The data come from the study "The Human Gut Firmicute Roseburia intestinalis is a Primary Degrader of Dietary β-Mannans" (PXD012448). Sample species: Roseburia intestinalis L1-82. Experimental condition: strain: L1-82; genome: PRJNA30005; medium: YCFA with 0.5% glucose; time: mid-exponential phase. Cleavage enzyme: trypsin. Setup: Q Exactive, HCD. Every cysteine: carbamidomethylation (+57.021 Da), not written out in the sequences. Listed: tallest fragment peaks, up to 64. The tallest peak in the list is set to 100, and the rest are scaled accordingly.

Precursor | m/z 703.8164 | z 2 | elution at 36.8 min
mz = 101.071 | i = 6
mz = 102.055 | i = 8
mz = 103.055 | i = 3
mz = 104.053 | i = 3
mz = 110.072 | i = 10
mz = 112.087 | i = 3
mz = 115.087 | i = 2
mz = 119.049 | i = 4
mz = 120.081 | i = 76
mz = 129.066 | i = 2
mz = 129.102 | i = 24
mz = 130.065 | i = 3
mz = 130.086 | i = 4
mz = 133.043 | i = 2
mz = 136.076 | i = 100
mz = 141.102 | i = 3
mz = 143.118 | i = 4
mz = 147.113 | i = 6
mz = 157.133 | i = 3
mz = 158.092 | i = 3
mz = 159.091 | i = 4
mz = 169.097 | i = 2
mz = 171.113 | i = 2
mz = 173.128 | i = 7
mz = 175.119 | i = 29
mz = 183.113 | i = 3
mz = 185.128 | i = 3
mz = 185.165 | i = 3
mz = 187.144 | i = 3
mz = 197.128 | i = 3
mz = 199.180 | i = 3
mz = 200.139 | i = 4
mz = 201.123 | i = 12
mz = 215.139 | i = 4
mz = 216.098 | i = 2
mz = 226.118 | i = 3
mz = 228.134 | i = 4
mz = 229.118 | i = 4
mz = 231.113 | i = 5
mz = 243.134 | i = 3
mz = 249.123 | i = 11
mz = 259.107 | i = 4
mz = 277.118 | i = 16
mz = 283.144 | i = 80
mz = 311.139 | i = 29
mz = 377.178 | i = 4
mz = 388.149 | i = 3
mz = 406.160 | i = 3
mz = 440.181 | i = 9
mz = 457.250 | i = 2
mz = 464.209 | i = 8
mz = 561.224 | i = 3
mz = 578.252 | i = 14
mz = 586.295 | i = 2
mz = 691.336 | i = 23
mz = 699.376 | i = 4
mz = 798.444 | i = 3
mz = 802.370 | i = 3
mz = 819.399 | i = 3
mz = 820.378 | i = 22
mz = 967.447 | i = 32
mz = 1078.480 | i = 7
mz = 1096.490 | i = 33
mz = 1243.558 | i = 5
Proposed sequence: YFEFELNSSDR - very high
Modified residues: none
Molecular formula: C63H87N15O22
Monoisotopic mass: 1405.6150 Da
Backbone bonds with an ion: 9 of 10
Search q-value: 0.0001
Precursor neutral mass: 1405.618 Da
Fragment matches: 102.055 = E immonium, 112.087 = R-NH3 immonium, 120.081 = F immonium, 136.076 = Y immonium, 158.092 = y1-NH3+, 175.119 = y1+, 200.139 = internal LN-CO, 215.139 = internal EL-CO, 228.134 = internal LN, 243.134 = internal EL, 249.123 = internal FE-CO, 259.107 = internal FE-H2O, 277.118 = internal FE, 283.144 = a2+, 311.139 = b2+, 377.178 = y3+, 388.149 = internal EFE-H2O, 406.160 = internal EFE, 440.181 = b3+, 464.209 = y4+, 561.224 = y5-NH3+, 578.252 = y5+, 691.336 = y6+, 802.370 = y7-H2O+, 820.378 = y7+, 967.447 = y8+, 1078.480 = y9-H2O+, 1096.490 = y9+, 1243.558 = y10+